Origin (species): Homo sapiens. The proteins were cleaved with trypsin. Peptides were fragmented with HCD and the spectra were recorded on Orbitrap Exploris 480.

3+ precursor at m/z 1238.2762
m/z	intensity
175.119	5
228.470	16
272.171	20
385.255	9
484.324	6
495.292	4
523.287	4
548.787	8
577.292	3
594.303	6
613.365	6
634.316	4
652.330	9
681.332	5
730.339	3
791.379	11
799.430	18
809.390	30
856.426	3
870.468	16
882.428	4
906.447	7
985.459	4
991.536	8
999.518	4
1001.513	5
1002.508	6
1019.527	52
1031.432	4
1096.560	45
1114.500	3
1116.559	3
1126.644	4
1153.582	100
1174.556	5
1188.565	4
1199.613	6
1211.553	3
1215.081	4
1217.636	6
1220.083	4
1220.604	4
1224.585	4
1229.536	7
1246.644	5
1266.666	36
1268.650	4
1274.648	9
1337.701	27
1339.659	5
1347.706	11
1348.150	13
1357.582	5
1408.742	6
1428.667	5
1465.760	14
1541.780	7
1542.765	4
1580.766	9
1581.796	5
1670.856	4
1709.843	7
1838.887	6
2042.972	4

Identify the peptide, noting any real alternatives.
  LSQQHSQPLPTGPGLEGFEEDGAALGPEAGEEVLPR 0.99

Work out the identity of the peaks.
mz,ion
175.119,y1
272.171,y2
385.255,y3
484.324,y4
523.287,internal-PTGPGL
548.787,y10^2+
577.292,y11^2+
594.303,b5
613.365,y5
681.332,b6
791.379,b7-H2O
799.430,y7
809.390,b7
870.468,y8
906.447,b8
991.536,a9
999.518,y9
1001.513,b9-H2O
1002.508,b19^2+
1019.527,b9
1096.560,y10
1116.559,b10
1153.582,y11
1188.565,b23^2+
1199.613,b11-H2O
1211.553,y24-NH3^2+
1215.081,b24-H2O^2+
1217.636,b11
1220.083,y24^2+
1266.666,y12
1274.648,b12
1337.701,y13
1408.742,y14
1465.760,y15
1541.780,b15
1580.766,y16
1670.856,b16
1709.843,y17
1838.887,y18
2042.972,y20

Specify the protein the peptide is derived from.
Bromodomain-containing protein 1 (BRD1, O95696), residues 755 to 790.

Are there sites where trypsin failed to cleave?
No missed sites.

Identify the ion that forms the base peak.
The annotation at m/z 1153.582 is y11, which stands for the last 11 residues (GPEAGEEVLPR), charge 1+.